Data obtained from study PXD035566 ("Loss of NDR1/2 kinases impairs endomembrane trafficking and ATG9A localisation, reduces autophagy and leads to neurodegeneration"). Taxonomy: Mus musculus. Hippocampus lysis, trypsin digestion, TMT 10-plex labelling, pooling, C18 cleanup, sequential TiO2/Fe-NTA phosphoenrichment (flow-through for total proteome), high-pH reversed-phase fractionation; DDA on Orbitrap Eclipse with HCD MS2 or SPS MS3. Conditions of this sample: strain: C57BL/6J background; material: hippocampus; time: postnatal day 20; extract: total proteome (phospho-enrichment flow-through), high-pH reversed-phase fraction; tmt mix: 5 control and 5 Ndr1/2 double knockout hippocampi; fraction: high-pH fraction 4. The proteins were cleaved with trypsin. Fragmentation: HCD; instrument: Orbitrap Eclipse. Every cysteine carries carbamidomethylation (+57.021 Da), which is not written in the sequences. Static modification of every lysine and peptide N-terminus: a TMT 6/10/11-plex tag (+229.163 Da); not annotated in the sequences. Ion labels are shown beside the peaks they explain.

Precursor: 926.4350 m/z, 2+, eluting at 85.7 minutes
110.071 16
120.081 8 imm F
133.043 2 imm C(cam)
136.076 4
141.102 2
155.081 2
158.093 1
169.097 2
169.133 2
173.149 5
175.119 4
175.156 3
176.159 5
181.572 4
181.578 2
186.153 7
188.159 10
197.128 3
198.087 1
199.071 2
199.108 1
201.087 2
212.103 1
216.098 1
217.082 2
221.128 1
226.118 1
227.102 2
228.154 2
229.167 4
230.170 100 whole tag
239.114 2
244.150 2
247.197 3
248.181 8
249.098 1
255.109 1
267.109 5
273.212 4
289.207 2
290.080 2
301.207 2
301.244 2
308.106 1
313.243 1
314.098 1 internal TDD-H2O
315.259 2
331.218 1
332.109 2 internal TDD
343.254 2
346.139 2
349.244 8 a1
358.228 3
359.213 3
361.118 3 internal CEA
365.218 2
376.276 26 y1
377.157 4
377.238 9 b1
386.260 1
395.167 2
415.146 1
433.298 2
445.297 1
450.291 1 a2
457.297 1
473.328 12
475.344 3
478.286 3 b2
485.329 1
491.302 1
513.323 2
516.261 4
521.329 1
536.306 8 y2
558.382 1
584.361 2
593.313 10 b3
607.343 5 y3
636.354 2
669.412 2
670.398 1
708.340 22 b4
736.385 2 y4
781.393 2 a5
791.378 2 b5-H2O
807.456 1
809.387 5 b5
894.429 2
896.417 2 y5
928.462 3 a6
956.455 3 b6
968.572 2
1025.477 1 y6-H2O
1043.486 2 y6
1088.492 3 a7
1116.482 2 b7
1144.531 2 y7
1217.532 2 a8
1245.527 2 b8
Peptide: FTDDTFCEACK 99%
Mods: only the fixed ones
Calculated mass: 1850.8585 Da
Precursor mass error: -1.6 ppm
Explained intensity: 56%
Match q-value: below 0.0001
Source protein: Ras-related protein Rab-12 (Rab12, P35283)
Taxon: Mus musculus
Neutral mass: 1850.855 Da